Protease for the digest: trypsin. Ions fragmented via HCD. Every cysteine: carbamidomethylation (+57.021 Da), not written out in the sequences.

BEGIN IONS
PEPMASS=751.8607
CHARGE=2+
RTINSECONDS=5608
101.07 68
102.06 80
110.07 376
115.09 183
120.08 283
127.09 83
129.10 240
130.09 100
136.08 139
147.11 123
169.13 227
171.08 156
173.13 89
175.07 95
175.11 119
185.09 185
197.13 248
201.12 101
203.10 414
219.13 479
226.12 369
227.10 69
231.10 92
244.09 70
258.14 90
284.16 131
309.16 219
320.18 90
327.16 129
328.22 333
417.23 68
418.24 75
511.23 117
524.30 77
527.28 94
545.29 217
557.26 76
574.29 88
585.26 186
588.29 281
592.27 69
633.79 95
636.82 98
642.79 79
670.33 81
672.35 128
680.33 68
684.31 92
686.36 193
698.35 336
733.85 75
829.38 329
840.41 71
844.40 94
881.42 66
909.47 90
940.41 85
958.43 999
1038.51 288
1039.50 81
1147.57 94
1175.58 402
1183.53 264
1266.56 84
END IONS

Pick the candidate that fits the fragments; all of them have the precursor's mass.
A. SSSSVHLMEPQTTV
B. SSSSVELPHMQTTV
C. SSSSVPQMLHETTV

The answer is A, SSSSVHLMEPQTTV.

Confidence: almost certain
Ions assigned:
m/z 101.07: Q immonium
m/z 102.06: E immonium
m/z 110.07: H immonium
m/z 175.07: b2
m/z 201.12: y2-H2O
m/z 219.13: y2
m/z 244.09: b3-H2O
m/z 309.16: int(PQT-H2O)
m/z 320.18: y3
m/z 327.16: int(PQT)
m/z 511.23: int(HLME)
m/z 527.28: y5-H2O
m/z 545.29: y5
m/z 557.26: a6
m/z 585.26: b6
m/z 592.27: b11++
m/z 633.79: b12-H2O++
m/z 642.79: b12++
m/z 680.33: b7-H2O
m/z 684.31: b13-H2O++
m/z 698.35: b7
m/z 829.38: b8
m/z 940.41: b9-H2O
m/z 958.43: b9
m/z 1183.53: b11